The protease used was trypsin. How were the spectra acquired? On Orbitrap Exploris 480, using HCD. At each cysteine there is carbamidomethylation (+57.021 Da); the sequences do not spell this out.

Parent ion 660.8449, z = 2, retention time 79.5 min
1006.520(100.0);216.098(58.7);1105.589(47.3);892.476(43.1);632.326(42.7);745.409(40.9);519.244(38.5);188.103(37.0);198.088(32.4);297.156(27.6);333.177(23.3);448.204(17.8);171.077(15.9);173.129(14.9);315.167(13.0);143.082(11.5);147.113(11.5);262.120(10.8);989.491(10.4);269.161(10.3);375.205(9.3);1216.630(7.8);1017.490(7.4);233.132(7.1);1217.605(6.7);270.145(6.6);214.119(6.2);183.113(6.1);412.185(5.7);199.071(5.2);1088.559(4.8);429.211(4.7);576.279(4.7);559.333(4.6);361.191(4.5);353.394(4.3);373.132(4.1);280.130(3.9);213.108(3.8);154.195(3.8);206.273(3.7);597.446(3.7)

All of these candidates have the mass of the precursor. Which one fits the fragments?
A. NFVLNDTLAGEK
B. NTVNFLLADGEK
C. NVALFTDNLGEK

Chosen: B (NTVNFLLADGEK). Tally of matched b and y ions: 4 for A, 13 for B and 3 for C.

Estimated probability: 99%
Assigned peaks:
- y1, 147.113
- a2, 188.103
- b2-H2O, 198.088
- b2-NH3, 199.071
- internal VN, 214.119
- b2, 216.098
- internal NF, 262.120
- b3-H2O, 297.156
- b3, 315.167
- y3, 333.177
- internal NFL, 375.205
- b4-NH3, 412.185
- b4, 429.211
- y4, 448.204
- y5, 519.244
- b5, 576.279
- y6, 632.326
- y7, 745.409
- y8, 892.476
- y9-NH3, 989.491
- y9, 1006.520
- y10-NH3, 1088.559
- y10, 1105.589